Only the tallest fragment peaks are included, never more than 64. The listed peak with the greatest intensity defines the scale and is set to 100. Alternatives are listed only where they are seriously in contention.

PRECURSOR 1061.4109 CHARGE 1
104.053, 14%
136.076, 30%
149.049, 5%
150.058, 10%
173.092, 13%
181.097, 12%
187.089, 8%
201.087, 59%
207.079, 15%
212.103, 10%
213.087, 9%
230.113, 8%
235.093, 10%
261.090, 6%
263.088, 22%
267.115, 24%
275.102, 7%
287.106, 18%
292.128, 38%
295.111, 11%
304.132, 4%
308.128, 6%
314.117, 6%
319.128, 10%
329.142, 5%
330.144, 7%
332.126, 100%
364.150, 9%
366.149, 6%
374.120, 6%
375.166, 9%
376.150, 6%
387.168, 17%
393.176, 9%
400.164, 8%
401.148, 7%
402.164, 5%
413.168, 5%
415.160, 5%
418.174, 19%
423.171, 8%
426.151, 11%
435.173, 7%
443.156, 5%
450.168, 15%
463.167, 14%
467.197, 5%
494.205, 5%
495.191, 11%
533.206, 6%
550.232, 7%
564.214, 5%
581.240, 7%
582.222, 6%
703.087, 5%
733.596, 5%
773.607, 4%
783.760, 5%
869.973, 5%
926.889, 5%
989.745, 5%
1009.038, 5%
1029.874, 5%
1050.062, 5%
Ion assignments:
150.058,y1+
207.079,y2+
308.128,y3+
201.087,b2+
332.126,b3+
463.167,b4+
418.174,y4-H2O+
581.240,y5-H2O+
582.222,y5-NH3+
173.092,a2+
304.132,a3+
435.173,a4+
212.103,int. QT-H2O
230.113,int. QT
235.093,int. MM-CO
261.090,int. EM
263.088,int. MM
267.115,int. MY-CO
292.128,int. YQ
295.111,int. MY
375.166,int. YQT-H2O
393.176,int. YQT
423.171,int. MYQ
426.151,int. MMY
104.053,imm M
136.076,imm Y
Call: AEMMYQTGM (prob. 99%)
Modifications: none; Formula: C43H68N10O15S3; Calculated monoisotopic mass: 1060.4028 Da; Bonds covered: 6 of 8; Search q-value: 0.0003; From protein: Protein sel-1 homolog 1 (SEL1L, Q9UBV2); Organism: Homo sapiens; Stretches of unproven order: A1-E2, Y5-Q6

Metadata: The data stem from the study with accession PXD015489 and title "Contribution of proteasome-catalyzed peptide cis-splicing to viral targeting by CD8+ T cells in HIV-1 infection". The sample analysed here came from Homo sapiens. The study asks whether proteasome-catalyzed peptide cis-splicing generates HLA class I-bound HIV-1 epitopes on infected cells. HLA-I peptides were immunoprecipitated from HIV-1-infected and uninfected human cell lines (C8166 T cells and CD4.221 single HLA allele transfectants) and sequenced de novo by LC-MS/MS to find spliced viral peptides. Sample details: strain: C8166; material: T cell line cells; treatment: HIV-1 IIIB infection; extract: HLA class I-bound peptides (W6/32 immunoprecipitation). The experiment did not involve protease digestion of the sample. Spectrometer: Orbitrap Fusion Lumos.